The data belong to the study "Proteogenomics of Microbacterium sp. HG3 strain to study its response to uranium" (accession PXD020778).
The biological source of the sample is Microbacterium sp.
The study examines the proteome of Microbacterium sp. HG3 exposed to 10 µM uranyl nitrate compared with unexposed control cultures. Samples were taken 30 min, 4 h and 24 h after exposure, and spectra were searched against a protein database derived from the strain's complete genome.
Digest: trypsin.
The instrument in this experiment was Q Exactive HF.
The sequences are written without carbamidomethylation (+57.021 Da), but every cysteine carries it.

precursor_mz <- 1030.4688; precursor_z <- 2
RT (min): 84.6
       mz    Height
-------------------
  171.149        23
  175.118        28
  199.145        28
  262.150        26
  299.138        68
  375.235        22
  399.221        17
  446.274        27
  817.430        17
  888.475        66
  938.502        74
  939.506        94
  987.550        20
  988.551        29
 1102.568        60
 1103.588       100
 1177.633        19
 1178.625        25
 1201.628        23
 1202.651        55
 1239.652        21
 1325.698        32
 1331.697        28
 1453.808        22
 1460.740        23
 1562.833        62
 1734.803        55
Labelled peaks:
- 175.118: y1
- 262.150: y2
- 299.138: a2
- 375.235: y3
- 446.274: y4
- 817.430: y7
- 888.475: y8
- 987.550: y9
- 1102.568: y10
- 1201.628: y11
Suggested sequence: YYGGCEEVDVAEELAISR (confidence 0.99)
Modified residues: only the fixed ones
Calculated monoisotopic mass: 2058.9204 Da
Precursor mass error: +1.3 ppm
Intensity explained: 34%
Cleavages seen: 9 of 17
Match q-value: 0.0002
Order not shown by the fragments: Y1-E7, E12-L14